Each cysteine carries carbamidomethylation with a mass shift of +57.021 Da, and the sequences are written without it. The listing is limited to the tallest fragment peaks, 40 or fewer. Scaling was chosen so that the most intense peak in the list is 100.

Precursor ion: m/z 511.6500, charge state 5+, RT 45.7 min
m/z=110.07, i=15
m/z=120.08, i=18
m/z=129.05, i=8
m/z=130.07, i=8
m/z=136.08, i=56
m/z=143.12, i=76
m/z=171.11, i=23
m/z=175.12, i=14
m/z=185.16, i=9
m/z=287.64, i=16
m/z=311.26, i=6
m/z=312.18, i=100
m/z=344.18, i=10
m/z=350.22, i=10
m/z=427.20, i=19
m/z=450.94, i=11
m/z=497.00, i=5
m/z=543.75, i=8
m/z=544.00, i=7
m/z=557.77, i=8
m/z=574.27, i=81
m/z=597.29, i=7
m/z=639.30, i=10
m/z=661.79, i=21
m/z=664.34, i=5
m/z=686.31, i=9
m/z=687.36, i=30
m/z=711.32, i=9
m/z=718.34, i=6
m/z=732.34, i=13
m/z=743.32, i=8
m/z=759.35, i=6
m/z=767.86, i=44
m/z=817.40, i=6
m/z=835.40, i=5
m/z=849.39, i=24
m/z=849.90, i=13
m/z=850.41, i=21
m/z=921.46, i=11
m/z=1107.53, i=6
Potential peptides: {"AVLVHEGQANAGHYWAYIFDHR": "probable"}
Monoisotopic mass: 2553.2302 Da | Precursor mass error: -6.5 ppm | Intensity explained: 65% | Bond coverage: 8 of 21 | Source protein: Ubiquitin carboxyl-terminal hydrolase 25 (USP25, Q9UHP3) | Protein's organism: Homo sapiens | Order not shown by the fragments: A1-V2, L3-Y14, A16-Y17
Peak annotations: 110.07 is imm(H) | 120.08 is imm(F) | 136.08 is imm(Y) | 143.12 is a2 | 171.11 is b2 | 175.12 is y1 | 287.64 is y4²⁺ | 312.18 is y2 | 344.18 is y5²⁺ | 350.22 is int LVH | 427.20 is y3 | 574.27 is y4 | 687.36 is y5 | 759.35 is y12-H2O²⁺ | 817.40 is b15²⁺ | 921.46 is y7 | 1107.53 is y8

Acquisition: The sample is from Homo sapiens. The fragmentation method was HCD.